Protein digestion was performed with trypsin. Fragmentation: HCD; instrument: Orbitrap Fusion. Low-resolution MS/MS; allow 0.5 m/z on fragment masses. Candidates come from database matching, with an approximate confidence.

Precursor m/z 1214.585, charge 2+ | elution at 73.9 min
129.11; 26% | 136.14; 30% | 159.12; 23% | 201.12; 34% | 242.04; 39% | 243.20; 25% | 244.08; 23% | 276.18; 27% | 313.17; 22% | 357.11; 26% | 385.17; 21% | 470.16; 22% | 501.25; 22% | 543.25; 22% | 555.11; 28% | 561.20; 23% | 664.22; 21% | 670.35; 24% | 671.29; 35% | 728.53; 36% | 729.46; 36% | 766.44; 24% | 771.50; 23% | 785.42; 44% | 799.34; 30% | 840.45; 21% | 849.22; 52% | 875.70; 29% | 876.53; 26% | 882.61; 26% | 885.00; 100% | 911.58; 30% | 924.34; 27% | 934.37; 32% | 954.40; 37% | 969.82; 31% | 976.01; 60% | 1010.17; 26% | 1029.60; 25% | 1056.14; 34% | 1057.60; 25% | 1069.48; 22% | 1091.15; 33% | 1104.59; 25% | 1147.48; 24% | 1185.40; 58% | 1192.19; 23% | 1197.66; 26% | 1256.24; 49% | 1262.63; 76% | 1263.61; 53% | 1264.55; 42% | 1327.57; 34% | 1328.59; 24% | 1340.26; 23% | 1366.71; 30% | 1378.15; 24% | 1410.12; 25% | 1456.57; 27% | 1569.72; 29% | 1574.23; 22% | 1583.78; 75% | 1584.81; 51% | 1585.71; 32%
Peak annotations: 276.18: y3, 543.25: b4 or y6-H2O, 561.20: y6, 664.22: b11++, 671.29: b5, 785.42: b13++, 799.34: b6, 885.00: b15++, 934.37: b16++, 1185.40: b9, 1327.57: b11, 1328.59: b11 M+1, 1456.57: b12, 1569.72: b13
Assignment: ERQEQQEQEAAELQAVTAIAEG
Confidence: 0.99
Mods: none
Molecular formula: C99H162N30O41
Intensity explained: 24%
Bond coverage: 9 of 21
Observed mass: 2427.155 Da
Stretches of unproven order: E1-Q5, E7-E9, Q14-A15, T17-I19, A20-G22